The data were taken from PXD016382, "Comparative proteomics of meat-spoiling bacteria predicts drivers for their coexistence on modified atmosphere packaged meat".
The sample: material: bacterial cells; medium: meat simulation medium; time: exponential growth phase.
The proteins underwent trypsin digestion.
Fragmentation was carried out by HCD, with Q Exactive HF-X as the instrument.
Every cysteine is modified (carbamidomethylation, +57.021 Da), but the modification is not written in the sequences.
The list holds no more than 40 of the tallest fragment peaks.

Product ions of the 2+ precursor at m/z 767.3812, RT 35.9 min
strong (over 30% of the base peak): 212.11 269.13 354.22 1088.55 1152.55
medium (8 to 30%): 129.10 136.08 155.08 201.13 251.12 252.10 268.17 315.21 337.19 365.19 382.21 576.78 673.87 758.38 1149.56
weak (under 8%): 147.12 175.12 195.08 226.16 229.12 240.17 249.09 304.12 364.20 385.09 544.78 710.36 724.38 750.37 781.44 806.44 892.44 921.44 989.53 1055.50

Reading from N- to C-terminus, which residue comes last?
Lysine, i.e. K.

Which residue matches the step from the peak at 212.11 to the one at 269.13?
Observed 57.02, residue mass 57.02, matched to glycine (G).

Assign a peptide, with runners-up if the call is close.
NPGIPYENQM[Oxidation]VQK
Posterior probability: 99%

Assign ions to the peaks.
129.10: y1-H2O
136.08: Imm-Y
147.12: y1
155.08: internal PG
195.08: b2-NH3
212.11: b2
251.12: b3-H2O
252.10: b3-NH3
268.17: internal PGI
269.13: b3
354.22: a4
364.20: b4-H2O
365.19: b4-NH3
382.21: b4
544.78: y9-CH4SO^2
576.78: y9^2
710.36: y12^2
758.38: precursor-H2O^2
892.44: y7
1055.50: y8
1088.55: y9-CH4SO
1152.55: y9

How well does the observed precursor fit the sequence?
The theoretical m/z is 767.3719, which gives an error of +12.1 ppm.

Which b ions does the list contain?
b2, b3 and b4.

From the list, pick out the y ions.
y1, y7, y8, y9 and y12.

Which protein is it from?
UDP-N-acetylmuramoylalanine--D-glutamate ligase (murD, A0A1D2LHU6, Brochothrix thermosphacta), residues 79 to 91.